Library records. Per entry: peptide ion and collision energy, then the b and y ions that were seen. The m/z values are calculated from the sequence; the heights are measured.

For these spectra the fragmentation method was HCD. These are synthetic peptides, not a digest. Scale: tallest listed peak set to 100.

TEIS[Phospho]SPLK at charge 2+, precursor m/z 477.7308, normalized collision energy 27
231.098, 100.0 b2
147.113, 31.0 y1
611.280, 21.0 y5
357.250, 15.0 y3
724.364, 13.0 y6
444.282, 9.0 y4
362.686, 8.0 y6²⁺
853.407, 6.0 y7
260.197, 5.0 y2
344.182, 4.0 b3

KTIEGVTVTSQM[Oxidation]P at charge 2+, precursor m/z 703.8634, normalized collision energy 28
646.332, 100.0 b12²⁺
116.071, 81.0 y1
263.106, 78.0 y2
628.366, 68.0 b6
828.483, 67.0 b8
929.530, 42.0 b9
1144.621, 40.0 b11
465.269, 29.0 b9²⁺
729.414, 27.0 b7
472.277, 21.0 b4
579.244, 18.0 y5
1291.656, 18.0 b12
1016.562, 17.0 b10
391.165, 14.0 y3
230.150, 10.0 b2
478.197, 9.0 y4
572.814, 9.0 b11²⁺
343.234, 8.0 b3
779.360, 8.0 y7
414.745, 5.0 b8²⁺
508.785, 5.0 b10²⁺
678.313, 5.0 y6
365.211, 3.0 b7²⁺
529.298, 3.0 b5
1064.493, 3.0 y10

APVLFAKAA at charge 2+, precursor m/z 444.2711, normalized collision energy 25
408.753, 100.0 y8²⁺
620.377, 64.0 y6
507.293, 48.0 y5
719.445, 45.0 y7
169.097, 39.0 b2
268.166, 32.0 b3
360.224, 19.0 y4
381.250, 13.0 b4
161.092, 11.0 y2
289.187, 11.0 y3
364.229, 7.0 b7²⁺
399.747, 7.0 b8²⁺
528.318, 6.0 b5
599.355, 6.0 b6
816.498, 6.0 y8
727.450, 5.0 b7
798.487, 4.0 b8

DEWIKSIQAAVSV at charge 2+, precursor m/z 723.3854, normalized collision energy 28
205.118, 100.0 y2
536.277, 73.0 b9²⁺
571.796, 50.0 b10²⁺
1142.584, 46.0 b10
431.156, 34.0 b3
500.759, 23.0 b8²⁺
544.240, 21.0 b4
664.846, 18.0 b12²⁺
304.187, 17.0 y3
1241.652, 17.0 b11
245.077, 16.0 b2
1071.547, 15.0 b9
1000.510, 13.0 b8
902.531, 9.0 y9
118.086, 7.0 y1
621.330, 7.0 b11²⁺
872.451, 7.0 b7
375.224, 4.0 y4
446.261, 3.0 y5
574.320, 3.0 y6
672.335, 3.0 b5
759.367, 3.0 b6
1015.615, 3.0 y10

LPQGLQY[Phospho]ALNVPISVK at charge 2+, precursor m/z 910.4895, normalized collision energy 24
543.350, 100.0 y5
853.948, 85.0 y15²⁺
1277.629, 73.0 b11
805.421, 30.0 y14²⁺
333.213, 21.0 y3
1183.612, 17.0 y10
509.308, 16.0 b5
756.461, 16.0 y7
1481.776, 16.0 y13
642.419, 15.0 y6
1178.561, 15.0 b10
637.367, 13.0 b6
940.583, 13.0 y9
1311.671, 13.0 y11
869.545, 12.0 y8
951.434, 12.0 b8
1064.518, 12.0 b9
396.224, 9.0 b4
147.113, 8.0 y1
339.203, 8.0 b3
880.396, 8.0 b7
1487.766, 8.0 b13
211.144, 6.0 b2
246.181, 5.0 y2
1424.755, 4.0 y12
712.881, 1.0 y12²⁺
1574.798, 1.0 b14
1609.835, 1.0 y14

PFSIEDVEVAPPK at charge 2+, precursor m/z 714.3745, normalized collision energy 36
341.218, 100.0 y3
244.166, 28.0 y2
245.128, 26.0 b2
332.160, 18.0 b3
412.255, 16.0 y4
147.113, 9.0 y1
983.504, 9.0 y9
1183.620, 7.0 y11
854.462, 6.0 y8
689.314, 5.0 b6
640.366, 3.0 y6
511.324, 2.0 y5
739.435, 2.0 y7
917.425, 2.0 b8
1184.583, 2.0 b11

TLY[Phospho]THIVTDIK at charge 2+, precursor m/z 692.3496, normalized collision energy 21
260.197, 100.0 y2
1124.502, 87.0 b9
585.284, 73.0 y9²⁺
1169.560, 33.0 y9
575.340, 25.0 y5
809.359, 24.0 b6
147.113, 23.0 y1
1237.586, 18.0 b10
458.169, 17.0 b3
908.428, 17.0 b7
215.139, 16.0 b2
476.271, 16.0 y4
825.483, 16.0 y7
926.531, 16.0 y8
688.424, 13.0 y6
559.216, 12.0 b4
696.275, 12.0 b5
641.826, 8.0 y10²⁺
562.755, 3.0 b9²⁺
619.297, 2.0 b10²⁺

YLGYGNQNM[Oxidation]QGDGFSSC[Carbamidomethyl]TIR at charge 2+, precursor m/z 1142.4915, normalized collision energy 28
1004.418, 100.0 y18²⁺
1099.484, 70.0 y10
927.435, 67.0 y8
723.345, 60.0 y6
1227.542, 34.0 y11
636.313, 30.0 y5
894.375, 30.0 y16²⁺
175.119, 28.0 y1
975.907, 27.0 y17²⁺
1488.621, 23.0 y13
1042.462, 20.0 y9
549.281, 19.0 y4
1374.578, 19.0 y12
334.176, 16.0 b3
870.414, 15.0 y7
389.251, 14.0 y3
1060.960, 13.0 y19²⁺
277.155, 11.0 b2
796.362, 11.0 b7
288.203, 10.0 y2
910.405, 10.0 b8
1057.441, 10.0 b9
865.865, 9.0 y15²⁺
1357.548, 9.0 b12
1185.499, 8.0 b10
668.304, 7.0 b6
1616.679, 6.0 y14
497.239, 5.0 b4
808.843, 5.0 y14²⁺
1787.744, 5.0 y16
1561.638, 4.0 b14
554.261, 2.0 b5
744.814, 2.0 y13²⁺

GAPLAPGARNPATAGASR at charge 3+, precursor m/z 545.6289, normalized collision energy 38
613.323, 100.0 y13²⁺
648.842, 54.0 y14²⁺
705.384, 23.0 y15²⁺
730.384, 10.0 y8
753.910, 10.0 y16²⁺
226.119, 6.0 b3
175.119, 5.0 y1
562.294, 5.0 y6
564.797, 5.0 y12²⁺
844.427, 5.0 y9
339.203, 4.0 b4
390.210, 3.0 y4
461.247, 3.0 y5
410.240, 2.0 b5
129.066, 1.0 b2
633.331, 1.0 y7